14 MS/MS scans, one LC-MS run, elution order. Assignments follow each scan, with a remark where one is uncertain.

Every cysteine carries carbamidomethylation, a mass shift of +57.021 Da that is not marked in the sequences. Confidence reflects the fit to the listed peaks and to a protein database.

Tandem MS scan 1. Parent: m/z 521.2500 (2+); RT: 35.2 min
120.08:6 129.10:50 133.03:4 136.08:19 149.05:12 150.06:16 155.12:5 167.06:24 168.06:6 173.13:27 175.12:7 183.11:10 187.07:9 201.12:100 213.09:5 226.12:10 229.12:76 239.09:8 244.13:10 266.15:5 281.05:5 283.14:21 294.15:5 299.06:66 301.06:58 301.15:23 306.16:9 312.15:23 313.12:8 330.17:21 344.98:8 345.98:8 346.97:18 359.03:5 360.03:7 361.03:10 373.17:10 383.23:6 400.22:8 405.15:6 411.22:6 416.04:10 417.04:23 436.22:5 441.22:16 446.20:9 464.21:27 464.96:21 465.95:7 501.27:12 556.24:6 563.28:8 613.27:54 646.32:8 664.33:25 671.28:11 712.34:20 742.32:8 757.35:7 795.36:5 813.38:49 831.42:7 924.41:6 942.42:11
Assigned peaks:
| m/z | ion |
|---|---|
| 150.06 | y1 +M |
| 313.12 | y2 +Y |
| 441.22 | y3 +K |
| 556.24 | y4 +D |
| 613.27 | y5 +G |
| 712.34 | y6 +V |
| 813.38 | y7 +T |
| 942.42 | y8 +E |
| 229.12 | b2 +VE |
| 330.17 | b3 +T |
| 924.41 | y8-H2O |
| 312.15 | b3-H2O |
| 411.22 | b4-H2O |
| 201.12 | a2 |
| 301.15 | internal GDK |
| 373.17 | internal TVGD |
| 400.22 | internal VGDK |
| 464.21 | internal GDKY |
| 136.08 | immonium Y |
Proposed sequence: VETVGDKYM
Estimated confidence: very high
Modifications: none | Formula: C45H72N10O16S | Organism: Homo sapiens | Measured neutral mass: 1040.485 Da

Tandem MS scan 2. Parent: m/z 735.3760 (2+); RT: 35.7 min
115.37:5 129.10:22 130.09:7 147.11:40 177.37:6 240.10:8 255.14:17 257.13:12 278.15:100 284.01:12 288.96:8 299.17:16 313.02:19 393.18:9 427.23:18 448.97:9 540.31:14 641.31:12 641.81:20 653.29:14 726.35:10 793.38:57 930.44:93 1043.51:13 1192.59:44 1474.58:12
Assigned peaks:
| m/z | ion |
|---|---|
| 147.11 | y1 +K |
| 278.15 | y2 +M |
| 393.18 | y3 +D |
| 793.38 | y7 |
| 930.44 | y8 +H |
| 1043.51 | y9 +I |
| 299.17 | b3 +VAQ |
| 427.23 | b4 +Q |
| 540.31 | b5 +I |
| 1192.59 | b11 |
| 129.10 | y1-H2O |
| 130.09 | y1-NH3 |
| 641.31 | y11-H2O(2+) |
| 641.81 | y11-NH3(2+) |
| 257.13 | internal QQ |
Proposed sequence: VAQQIHGTEIDMK
Estimated confidence: very high
Modifications: none | Formula: C62H104N18O21S | Organism: Homo sapiens | Measured neutral mass: 1468.737 Da

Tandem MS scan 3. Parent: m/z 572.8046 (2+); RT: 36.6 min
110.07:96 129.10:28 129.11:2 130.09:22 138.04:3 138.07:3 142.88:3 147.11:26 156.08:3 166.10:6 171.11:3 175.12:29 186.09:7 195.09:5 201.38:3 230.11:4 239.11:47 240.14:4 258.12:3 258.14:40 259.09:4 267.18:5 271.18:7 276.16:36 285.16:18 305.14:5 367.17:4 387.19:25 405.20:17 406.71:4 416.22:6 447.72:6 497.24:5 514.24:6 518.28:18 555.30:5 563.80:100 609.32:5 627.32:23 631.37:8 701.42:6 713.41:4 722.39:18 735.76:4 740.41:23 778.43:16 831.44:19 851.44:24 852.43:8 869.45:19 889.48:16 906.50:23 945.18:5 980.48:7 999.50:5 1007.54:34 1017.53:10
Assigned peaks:
| m/z | ion |
|---|---|
| 147.11 | y1 +K |
| 276.16 | y2 +E |
| 405.20 | y3 +E |
| 518.28 | y4 +I |
| 631.37 | y5 +L |
| 778.43 | y6 +F |
| 906.50 | y7 +Q |
| 1007.54 | y8 +T |
| 239.11 | b2 +HT |
| 367.17 | b3 +Q |
| 514.24 | b4 +F |
| 627.32 | b5 +L |
| 740.41 | b6 +I |
| 869.45 | b7 +E |
| 129.10 | y1-H2O |
| 130.09 | y1-NH3 |
| 258.14 | y2-H2O |
| 387.19 | y3-H2O |
| 889.48 | y7-NH3 |
| 609.32 | b5-H2O |
| 722.39 | b6-H2O |
| 851.44 | b7-H2O |
| 852.43 | b7-NH3 |
| 980.48 | b8-H2O |
| 563.80 | p-H2O(2+) |
| 230.11 | internal TQ |
| 259.09 | internal EE |
| 110.07 | immonium H |
Proposed sequence: HTQFLIEEK
Estimated confidence: very high
Modifications: none | Formula: C52H81N13O16 | Organism: Homo sapiens | Measured neutral mass: 1143.595 Da

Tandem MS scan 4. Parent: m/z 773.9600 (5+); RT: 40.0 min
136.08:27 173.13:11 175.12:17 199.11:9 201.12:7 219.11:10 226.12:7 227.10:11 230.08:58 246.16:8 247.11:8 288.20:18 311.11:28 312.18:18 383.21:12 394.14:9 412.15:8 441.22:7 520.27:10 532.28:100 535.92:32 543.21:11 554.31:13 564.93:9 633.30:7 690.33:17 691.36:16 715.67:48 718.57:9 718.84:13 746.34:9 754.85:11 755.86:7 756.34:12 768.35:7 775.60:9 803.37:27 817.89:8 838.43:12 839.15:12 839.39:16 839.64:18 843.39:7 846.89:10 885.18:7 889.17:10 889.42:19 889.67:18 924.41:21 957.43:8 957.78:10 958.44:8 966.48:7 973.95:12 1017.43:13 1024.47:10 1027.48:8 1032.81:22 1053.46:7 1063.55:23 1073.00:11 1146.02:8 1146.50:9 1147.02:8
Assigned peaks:
| m/z | ion |
|---|---|
| 175.12 | y1 +R |
| 312.18 | y2 +H |
| 441.22 | y3 +E |
| 554.31 | y4 +L |
| 691.36 | y5 +H |
| 838.43 | y6 +F |
| 966.48 | y7 +Q |
| 1063.55 | y8 +P |
| 532.28 | y8(2+) |
| 633.30 | y10(2+) +SD |
| 690.33 | y11(2+) +N |
| 754.85 | y12(2+) +E |
| 803.37 | y13(2+) +P |
| 535.92 | y13(3+) |
| 846.89 | y14(2+) +S |
| 564.93 | y14(3+) |
| 746.34 | y12-NH3(2+) |
| 543.21 | internal PENSD |
| 136.08 | immonium Y |
Proposed sequence: (+43.01)-TGEKGKINVSEYTYRCLMSPENSDPQFHLEHR
Estimated confidence: high
Modifications: carbamylation on the N-terminus | Formula: C165H253N49O55S2 | Organism: Homo sapiens | Measured neutral mass: 3864.764 Da

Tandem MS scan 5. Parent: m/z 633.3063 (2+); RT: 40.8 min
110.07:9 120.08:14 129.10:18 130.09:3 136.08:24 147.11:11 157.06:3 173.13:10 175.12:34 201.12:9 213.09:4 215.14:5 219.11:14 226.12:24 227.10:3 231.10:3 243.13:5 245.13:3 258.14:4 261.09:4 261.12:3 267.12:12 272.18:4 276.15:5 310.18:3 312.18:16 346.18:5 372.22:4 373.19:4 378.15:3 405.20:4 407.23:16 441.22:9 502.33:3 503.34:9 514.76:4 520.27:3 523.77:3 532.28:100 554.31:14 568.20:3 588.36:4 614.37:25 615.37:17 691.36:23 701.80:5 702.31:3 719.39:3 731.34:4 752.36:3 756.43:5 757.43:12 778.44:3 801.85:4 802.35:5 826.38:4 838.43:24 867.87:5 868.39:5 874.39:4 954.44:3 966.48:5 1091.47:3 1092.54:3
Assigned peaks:
| m/z | ion |
|---|---|
| 175.12 | y1 +R |
| 312.18 | y2 +H |
| 441.22 | y3 +E |
| 554.31 | y4 +L |
| 691.36 | y5 +H |
| 346.18 | y5(2+) |
| 838.43 | y6 +F |
| 966.48 | y7 +Q |
| 532.28 | y8(2+) +P |
| 954.44 | b8 |
| 523.77 | y8-NH3(2+) |
| 213.09 | internal DP |
| 215.14 | internal LE-CO |
| 226.12 | internal PQ |
| 243.13 | internal LE |
| 373.19 | internal PQF |
| 110.07 | immonium H |
| 120.08 | immonium F |
Proposed sequence: SDPQFHLEHR
Estimated confidence: very high
Modifications: none | Formula: C55H80N18O17 | Organism: Homo sapiens | Measured neutral mass: 1264.598 Da

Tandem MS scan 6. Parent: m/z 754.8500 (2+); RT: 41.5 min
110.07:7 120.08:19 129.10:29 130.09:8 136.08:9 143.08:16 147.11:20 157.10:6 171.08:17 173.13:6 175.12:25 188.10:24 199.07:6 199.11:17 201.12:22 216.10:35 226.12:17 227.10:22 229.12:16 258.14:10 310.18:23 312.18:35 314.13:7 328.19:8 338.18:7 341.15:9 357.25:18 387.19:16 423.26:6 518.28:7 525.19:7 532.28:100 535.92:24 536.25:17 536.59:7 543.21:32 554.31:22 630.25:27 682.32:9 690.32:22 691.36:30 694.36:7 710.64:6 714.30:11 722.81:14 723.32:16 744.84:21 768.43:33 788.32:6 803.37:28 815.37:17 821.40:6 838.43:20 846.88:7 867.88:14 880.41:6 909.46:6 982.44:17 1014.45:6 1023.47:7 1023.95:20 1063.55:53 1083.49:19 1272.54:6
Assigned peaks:
| m/z | ion |
|---|---|
| 175.12 | y1 +R |
| 312.18 | y2 +H |
| 554.31 | y4 +LE |
| 691.36 | y5 +H |
| 838.43 | y6 +F |
| 1063.55 | y8 +PQ |
| 532.28 | y8(2+) |
| 690.32 | y11(2+) +NSD |
| 543.21 | b5 |
| 821.40 | y6-NH3 |
| 525.19 | b5-H2O |
| 216.10 | a2 |
| 341.15 | internal DPQ |
| 110.07 | immonium H |
| 120.08 | immonium F |
Proposed sequence: ENSDPQFHLEHR
Estimated confidence: very high
Modifications: none | Formula: C64H93N21O22 | Organism: Homo sapiens | Measured neutral mass: 1507.685 Da

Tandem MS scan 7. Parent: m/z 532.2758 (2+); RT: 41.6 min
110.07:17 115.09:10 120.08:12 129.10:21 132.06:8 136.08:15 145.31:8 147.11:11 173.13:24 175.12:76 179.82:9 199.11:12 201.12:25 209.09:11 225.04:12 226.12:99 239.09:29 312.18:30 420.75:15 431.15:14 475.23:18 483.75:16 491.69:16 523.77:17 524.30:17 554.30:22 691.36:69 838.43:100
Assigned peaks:
| m/z | ion |
|---|---|
| 175.12 | y1 +R |
| 312.18 | y2 +H |
| 554.30 | y4 +LE |
| 691.36 | y5 +H |
| 838.43 | y6 +F |
| 483.75 | y7(2+) +Q |
| 226.12 | b2 +PQ |
| 475.23 | y7-NH3(2+) |
| 209.09 | b2-NH3 |
| 523.77 | p-NH3(2+) |
| 110.07 | immonium H |
| 120.08 | immonium F |
Proposed sequence: PQFHLEHR
Estimated confidence: very high
Modifications: none | Formula: C48H70N16O12 | Organism: Homo sapiens | Measured neutral mass: 1062.537 Da

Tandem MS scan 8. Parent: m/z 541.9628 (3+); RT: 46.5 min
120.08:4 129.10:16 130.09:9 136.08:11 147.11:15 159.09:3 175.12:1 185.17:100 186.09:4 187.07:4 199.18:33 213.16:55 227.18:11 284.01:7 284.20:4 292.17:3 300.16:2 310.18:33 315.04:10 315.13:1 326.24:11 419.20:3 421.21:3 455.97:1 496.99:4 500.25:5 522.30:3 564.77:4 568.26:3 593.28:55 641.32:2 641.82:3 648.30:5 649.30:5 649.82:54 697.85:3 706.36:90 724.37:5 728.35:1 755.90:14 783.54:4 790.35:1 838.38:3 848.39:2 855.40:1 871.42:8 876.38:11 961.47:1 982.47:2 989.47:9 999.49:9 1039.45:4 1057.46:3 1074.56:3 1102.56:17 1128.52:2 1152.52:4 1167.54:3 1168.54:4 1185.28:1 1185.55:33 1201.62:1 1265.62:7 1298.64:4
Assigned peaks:
| m/z | ion |
|---|---|
| 147.11 | y1 +K |
| 310.18 | y2 +Y |
| 568.26 | y4 +EE |
| 724.37 | y5 +R |
| 871.42 | y6 +F |
| 999.49 | y7 +Q |
| 500.25 | y7(2+) |
| 1128.52 | y8 +E |
| 564.77 | y8(2+) |
| 1185.55 | y9 +G |
| 593.28 | y9(2+) |
| 1298.64 | y10 +L |
| 649.82 | y10(2+) |
| 706.36 | y11(2+) +L |
| 755.90 | y12(2+) +V |
| 213.16 | b2 +LV |
| 326.24 | b3 +L |
| 129.10 | y1-H2O |
| 130.09 | y1-NH3 |
| 292.17 | y2-H2O |
| 421.21 | y3-H2O |
| 982.47 | y7-NH3 |
| 1167.54 | y9-H2O |
| 697.85 | y11-NH3(2+) |
| 185.17 | a2 |
| 187.07 | internal GE |
| 199.18 | internal LL-CO |
| 227.18 | internal LL |
| 284.20 | internal LLG |
| 300.16 | internal LGE |
| 315.13 | internal GEQ |
| 120.08 | immonium F |
| 136.08 | immonium Y |
| 1168.54 | y9-H2O+i |
Proposed sequence: LVLLGEQFREEYK
Estimated confidence: very high
Modifications: none | Formula: C75H118N18O22 | Organism: Homo sapiens | Measured neutral mass: 1622.867 Da

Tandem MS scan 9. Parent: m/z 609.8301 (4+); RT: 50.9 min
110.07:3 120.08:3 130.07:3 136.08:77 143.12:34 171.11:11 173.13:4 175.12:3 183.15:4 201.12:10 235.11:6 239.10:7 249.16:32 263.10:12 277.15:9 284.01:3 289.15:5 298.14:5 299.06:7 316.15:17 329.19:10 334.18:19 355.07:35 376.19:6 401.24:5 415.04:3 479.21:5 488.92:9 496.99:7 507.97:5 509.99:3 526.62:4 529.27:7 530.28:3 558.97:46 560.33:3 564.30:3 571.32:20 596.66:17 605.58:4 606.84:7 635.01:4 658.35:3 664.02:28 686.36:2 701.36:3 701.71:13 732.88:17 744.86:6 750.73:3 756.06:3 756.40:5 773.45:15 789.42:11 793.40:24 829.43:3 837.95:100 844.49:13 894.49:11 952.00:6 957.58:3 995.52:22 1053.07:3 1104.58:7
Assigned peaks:
| m/z | ion |
|---|---|
| 571.32 | y10(2+) |
| 606.84 | y11(2+) +A |
| 732.88 | y13(2+) +HN(+0.98) |
| 488.92 | y13(3+) |
| 789.42 | y14(2+) +I |
| 526.62 | y14(3+) |
| 837.95 | y15(2+) +P |
| 558.97 | y15(3+) |
| 894.49 | y16(2+) +I |
| 596.66 | y16(3+) |
| 952.00 | y17(2+) +D |
| 635.01 | y17(3+) |
| 995.52 | y18(2+) +S |
| 664.02 | y18(3+) |
| 701.71 | y19(3+) +L |
| 756.06 | y20(3+) +Y |
| 171.11 | b2 +GL |
| 334.18 | b3 +Y |
| 829.43 | y15-NH3(2+) |
| 143.12 | a2 |
| 110.07 | immonium H |
| 136.08 | immonium Y |
| 756.40 | y20(3+)+i |
Proposed sequence: GLYLSDIPIHN(+0.98)ALRDVVLIGEQ
Estimated confidence: moderate
Not ruled out: GLYLSDIPIHNALRDVVLIGEQ(+0.98) - very low
Organism: Homo sapiens | Measured neutral mass: 2435.291 Da

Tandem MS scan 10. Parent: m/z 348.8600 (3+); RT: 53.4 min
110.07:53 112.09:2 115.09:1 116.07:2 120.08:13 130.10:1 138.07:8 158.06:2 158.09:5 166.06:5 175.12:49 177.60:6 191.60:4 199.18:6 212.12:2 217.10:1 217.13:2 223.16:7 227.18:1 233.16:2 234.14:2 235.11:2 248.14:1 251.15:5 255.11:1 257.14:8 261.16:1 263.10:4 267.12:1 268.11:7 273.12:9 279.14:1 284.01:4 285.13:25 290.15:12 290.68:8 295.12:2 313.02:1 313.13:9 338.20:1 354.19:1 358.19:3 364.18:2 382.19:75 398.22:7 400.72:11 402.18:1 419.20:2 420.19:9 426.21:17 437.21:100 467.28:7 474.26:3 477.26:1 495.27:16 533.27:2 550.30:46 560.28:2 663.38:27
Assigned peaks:
| m/z | ion |
|---|---|
| 175.12 | y1 +R |
| 290.15 | y2 +D |
| 437.21 | y3 +F |
| 550.30 | y4 +I |
| 663.38 | y5 +I |
| 400.72 | y6(2+) +H |
| 474.26 | y7(2+) +F |
| 382.19 | b3 +PFH |
| 191.60 | b3(2+) |
| 495.27 | b4 +I |
| 248.14 | b4(2+) |
| 158.09 | y1-NH3 |
| 273.12 | y2-NH3 |
| 419.20 | y3-H2O |
| 420.19 | y3-NH3 |
| 533.27 | y4-NH3 |
| 364.18 | b3-H2O |
| 477.26 | b4-H2O |
| 217.13 | a2 |
| 354.19 | a3 |
| 467.28 | a4 |
| 199.18 | internal II-CO |
| 223.16 | internal HI-CO |
| 227.18 | internal II |
| 233.16 | internal IF-CO |
| 235.11 | internal FD-CO |
| 251.15 | internal HI |
| 257.14 | internal FH-CO |
| 261.16 | internal IF |
| 263.10 | internal FD |
| 285.13 | internal FH |
| 398.22 | internal FHI |
| 110.07 | immonium H |
| 112.09 | immonium R-NH3 |
| 120.08 | immonium F |
Proposed sequence: PFHIIFDR
Estimated confidence: very high
Modifications: none | Formula: C51H73N13O11 | Organism: Homo sapiens | Measured neutral mass: 1043.558 Da

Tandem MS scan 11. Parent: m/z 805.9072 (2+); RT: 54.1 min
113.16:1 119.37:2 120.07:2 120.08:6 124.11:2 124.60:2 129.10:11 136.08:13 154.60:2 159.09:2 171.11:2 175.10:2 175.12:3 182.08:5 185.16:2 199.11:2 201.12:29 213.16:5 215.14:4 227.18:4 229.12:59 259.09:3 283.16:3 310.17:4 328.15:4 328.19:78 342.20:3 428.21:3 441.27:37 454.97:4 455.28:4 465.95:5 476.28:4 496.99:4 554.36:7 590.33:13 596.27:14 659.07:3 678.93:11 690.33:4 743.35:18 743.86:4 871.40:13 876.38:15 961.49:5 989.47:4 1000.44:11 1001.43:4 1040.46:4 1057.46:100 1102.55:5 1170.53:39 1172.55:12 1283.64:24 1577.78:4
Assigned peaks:
| m/z | ion |
|---|---|
| 182.08 | y1 +Y |
| 596.27 | y4 +REE |
| 871.40 | y6 +QF |
| 1000.44 | y7 +E |
| 1057.46 | y8 +G |
| 1283.64 | y10 +LL |
| 229.12 | b2 +DL |
| 328.19 | b3 +V |
| 441.27 | b4 +L |
| 554.36 | b5 +L |
| 310.17 | b3-H2O |
| 201.12 | a2 |
| 171.11 | internal LG |
| 185.16 | internal LV-CO |
| 213.16 | internal LV |
| 227.18 | internal LL |
| 259.09 | internal EE |
| 120.08 | immonium F |
| 136.08 | immonium Y |
Proposed sequence: DLVLLGEQFREEY
Estimated confidence: very high
Modifications: none | Formula: C73H111N17O24 | Organism: Homo sapiens | Measured neutral mass: 1609.800 Da

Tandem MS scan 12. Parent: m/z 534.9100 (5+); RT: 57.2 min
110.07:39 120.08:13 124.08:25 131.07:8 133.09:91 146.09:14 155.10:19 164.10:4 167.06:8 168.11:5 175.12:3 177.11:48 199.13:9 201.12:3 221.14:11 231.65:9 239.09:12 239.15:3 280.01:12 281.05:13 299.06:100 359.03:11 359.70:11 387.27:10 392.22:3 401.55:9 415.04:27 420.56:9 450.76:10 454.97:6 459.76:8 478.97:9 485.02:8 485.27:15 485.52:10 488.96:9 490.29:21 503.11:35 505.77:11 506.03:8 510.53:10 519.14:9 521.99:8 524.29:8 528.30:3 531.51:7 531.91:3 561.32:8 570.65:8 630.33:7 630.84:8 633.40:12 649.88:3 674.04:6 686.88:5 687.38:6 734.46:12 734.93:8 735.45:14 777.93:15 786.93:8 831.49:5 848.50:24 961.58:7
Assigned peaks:
| m/z | ion |
|---|---|
| 175.12 | y1 +R |
| 387.27 | y3 +VL |
| 633.40 | y5 +VF |
| 734.46 | y6 +T |
| 848.50 | y7 +N |
| 961.58 | y8 +I |
| 649.88 | y11(2+) +LSH |
| 734.93 | y13(2+) +GI |
| 490.29 | b4 |
| 359.70 | b6(2+) +ID |
| 831.49 | b7 +I |
| 459.76 | b8(2+) +S |
| 401.55 | b10(3+) +FH |
| 630.33 | b11(2+) +G |
| 420.56 | b11(3+) |
| 686.88 | b12(2+) +I |
| 786.93 | b14(2+) +LS |
| 570.65 | b15(3+) +H |
| 239.15 | b2-NH3 |
| 120.08 | b2-NH3(2+) |
| 450.76 | b8-H2O(2+) |
| 524.29 | b9-H2O(2+) |
| 777.93 | b14-H2O(2+) |
| 531.51 | p-NH3(5+) |
| 110.07 | immonium H |
| 630.84 | b11(2+)+i |
| 687.38 | b12(2+)+i |
Proposed sequence: VRPHIDISFHGILSHINTVFVLR
Estimated confidence: high
Modifications: none | Formula: C124H196N36O30 | Organism: Homo sapiens | Measured neutral mass: 2669.514 Da

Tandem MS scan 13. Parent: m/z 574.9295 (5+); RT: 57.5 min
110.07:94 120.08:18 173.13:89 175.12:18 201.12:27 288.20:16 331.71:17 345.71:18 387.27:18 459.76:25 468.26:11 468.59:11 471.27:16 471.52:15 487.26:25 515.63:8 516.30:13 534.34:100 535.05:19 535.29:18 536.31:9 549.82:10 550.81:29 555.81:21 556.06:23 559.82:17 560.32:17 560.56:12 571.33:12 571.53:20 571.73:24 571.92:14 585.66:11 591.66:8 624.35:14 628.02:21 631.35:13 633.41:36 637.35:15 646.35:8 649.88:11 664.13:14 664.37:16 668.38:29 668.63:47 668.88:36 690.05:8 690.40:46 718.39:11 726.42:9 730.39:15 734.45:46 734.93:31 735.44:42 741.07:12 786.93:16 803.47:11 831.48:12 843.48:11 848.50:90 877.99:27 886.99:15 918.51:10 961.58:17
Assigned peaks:
| m/z | ion |
|---|---|
| 175.12 | y1 +R |
| 288.20 | y2 +L |
| 387.27 | y3 +V |
| 534.34 | y4 +F |
| 633.41 | y5 +V |
| 734.45 | y6 +T |
| 848.50 | y7 +N |
| 961.58 | y8 +I |
| 549.82 | y9(2+) +H |
| 649.88 | y11(2+) +LS |
| 734.93 | y13(2+) +GI |
| 803.47 | y14(2+) +H |
| 690.05 | y18(3+) |
| 201.12 | b2 +SL |
| 690.40 | b6 |
| 345.71 | b6(2+) |
| 918.51 | b8 +ID |
| 459.76 | b8(2+) |
| 516.30 | b9(2+) +I |
| 559.82 | b10(2+) +S |
| 468.26 | b12(3+) +FH |
| 730.39 | b13(2+) +G |
| 487.26 | b13(3+) |
| 786.93 | b14(2+) +I |
| 843.48 | b15(2+) +L |
| 886.99 | b16(2+) +S |
| 591.66 | b16(3+) |
| 637.35 | b17(3+) +H |
| 831.48 | y7-NH3 |
| 726.42 | y13-NH3(2+) |
| 550.81 | b10-H2O(2+) |
| 624.35 | b11-H2O(2+) |
| 877.99 | b16-H2O(2+) |
| 173.13 | a2 |
| 571.33 | p-H2O(5+) |
| 571.53 | p-NH3(5+) |
| 110.07 | immonium H |
| 120.08 | immonium F |
| 468.59 | b12(3+)+i |
| 560.32 | b10(2+)+i |
| 571.73 | p-NH3(5+)+i |
| 571.92 | p-NH3(5+)+2i |
Proposed sequence: SLVRPHIDISFHGILSHINTVFVLR
Estimated confidence: very high
Modifications: none | Formula: C133H212N38O33 | Organism: Homo sapiens | Measured neutral mass: 2869.611 Da

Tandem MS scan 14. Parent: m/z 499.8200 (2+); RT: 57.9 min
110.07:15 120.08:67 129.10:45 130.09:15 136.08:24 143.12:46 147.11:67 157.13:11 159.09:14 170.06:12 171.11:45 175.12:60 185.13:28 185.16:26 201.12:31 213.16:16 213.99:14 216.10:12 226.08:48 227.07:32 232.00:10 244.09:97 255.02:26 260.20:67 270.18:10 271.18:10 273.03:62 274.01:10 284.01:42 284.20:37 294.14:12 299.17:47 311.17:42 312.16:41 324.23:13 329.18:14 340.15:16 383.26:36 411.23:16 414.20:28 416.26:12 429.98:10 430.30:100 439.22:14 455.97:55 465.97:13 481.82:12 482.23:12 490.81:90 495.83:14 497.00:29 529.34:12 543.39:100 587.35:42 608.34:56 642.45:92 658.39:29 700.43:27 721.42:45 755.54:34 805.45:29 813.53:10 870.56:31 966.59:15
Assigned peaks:
| m/z | ion |
|---|---|
| 147.11 | y1 +K |
| 260.20 | y2 +I |
| 430.30 | y4 +GI |
| 543.39 | y5 +I |
| 642.45 | y6 +V |
| 755.54 | y7 +I |
| 244.09 | b2 +QD |
| 129.10 | y1-H2O |
| 130.09 | y1-NH3 |
| 226.08 | b2-H2O |
| 227.07 | b2-NH3 |
| 340.15 | b3-NH3 |
| 439.22 | b4-NH3 |
| 608.34 | b6-H2O |
| 721.42 | b7-H2O |
| 216.10 | a2 |
| 329.18 | a3 |
| 490.81 | p-H2O(2+) |
| 143.12 | internal IG-CO |
| 171.11 | internal IG |
| 185.16 | internal IV-CO |
| 213.16 | internal IV |
| 270.18 | internal VIG |
| 284.20 | internal IGI |
| 383.26 | internal IVIG |
Proposed sequence: QDIVIGIIK
Estimated confidence: high
Modifications: none | Formula: C46H83N11O13 | Organism: Homo sapiens | Measured neutral mass: 997.625 Da

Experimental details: The biological source of the sample is Homo sapiens. Peptides were fragmented with HCD.